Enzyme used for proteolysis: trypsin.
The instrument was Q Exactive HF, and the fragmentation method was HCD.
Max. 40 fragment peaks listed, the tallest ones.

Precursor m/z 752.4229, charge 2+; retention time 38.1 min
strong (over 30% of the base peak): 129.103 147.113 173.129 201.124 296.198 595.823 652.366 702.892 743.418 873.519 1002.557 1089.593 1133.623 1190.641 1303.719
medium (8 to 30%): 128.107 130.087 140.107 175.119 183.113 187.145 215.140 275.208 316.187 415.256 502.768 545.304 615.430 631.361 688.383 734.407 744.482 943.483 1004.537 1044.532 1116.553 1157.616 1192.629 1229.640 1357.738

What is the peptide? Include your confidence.
VTLTSEEEARLKK (99%)

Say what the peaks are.
129.103 -> y1-H2O; 130.087 -> y1-NH3; 147.113 -> y1; 173.129 -> a2; 183.113 -> b2-H2O; 187.145 -> int(TL-CO); 201.124 -> b2; 215.140 -> int(TL); 275.208 -> y2; 296.198 -> b3-H2O; 316.187 -> int(TLT); 415.256 -> b4; 545.304 -> y9(2+); 595.823 -> y10(2+); 615.430 -> y5; 652.366 -> y11(2+); 702.892 -> y12(2+); 743.418 -> parent-H2O(2+); 744.482 -> y6; 873.519 -> y7; 1002.557 -> y8; 1089.593 -> y9; 1116.553 -> b10; 1190.641 -> y10; 1229.640 -> b11; 1303.719 -> y11; 1357.738 -> b12

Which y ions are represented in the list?
y1, y2, y5, y6, y7, y8, y9, y10, y11 and y12.

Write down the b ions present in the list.
b2, b4, b10, b11 and b12.

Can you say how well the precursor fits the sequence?
Taking 752.4225 as the calculated m/z, the error equals +0.5 ppm.